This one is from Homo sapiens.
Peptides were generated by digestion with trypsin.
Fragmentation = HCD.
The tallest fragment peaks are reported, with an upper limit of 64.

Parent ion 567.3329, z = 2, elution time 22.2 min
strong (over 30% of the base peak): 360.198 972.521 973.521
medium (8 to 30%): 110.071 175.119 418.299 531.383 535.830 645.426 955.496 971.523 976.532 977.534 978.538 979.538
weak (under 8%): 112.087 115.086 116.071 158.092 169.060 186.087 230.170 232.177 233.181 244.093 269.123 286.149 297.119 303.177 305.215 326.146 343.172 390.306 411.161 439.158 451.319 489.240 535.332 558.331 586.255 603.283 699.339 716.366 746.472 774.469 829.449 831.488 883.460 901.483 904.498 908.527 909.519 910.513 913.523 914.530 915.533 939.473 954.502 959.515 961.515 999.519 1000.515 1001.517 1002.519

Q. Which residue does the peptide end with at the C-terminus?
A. R (arginine).

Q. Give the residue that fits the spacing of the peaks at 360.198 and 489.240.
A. Gap of 129.042 observed, consistent with residue mass 129.043 for glutamate (E).

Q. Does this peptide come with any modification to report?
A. Yes, report a TMTpro tag on the N-terminus.

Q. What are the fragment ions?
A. 175.119 y1+ +R, 303.177 y2+ +Q, 360.198 y3+ +G, 489.240 y4+ +E, 603.283 y5+ +N, 716.366 y6+ +L, 418.299 b1+ +(+304.21)-L, 531.383 b2+ +L, 645.426 b3+ +N, 774.469 b4+ +E, 831.488 b5+ +G, 158.092 y1-NH3+, 286.149 y2-NH3+, 343.172 y3-NH3+, 586.255 y5-NH3+, 699.339 y6-NH3+, 390.306 a1+, 746.472 a4+, 558.331 prec-H2O++, 112.087 immonium R-NH3, 305.215 whole tag

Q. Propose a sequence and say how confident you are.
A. {"(+304.21)-LLNEGQR": "near certain"}

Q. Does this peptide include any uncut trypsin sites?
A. No.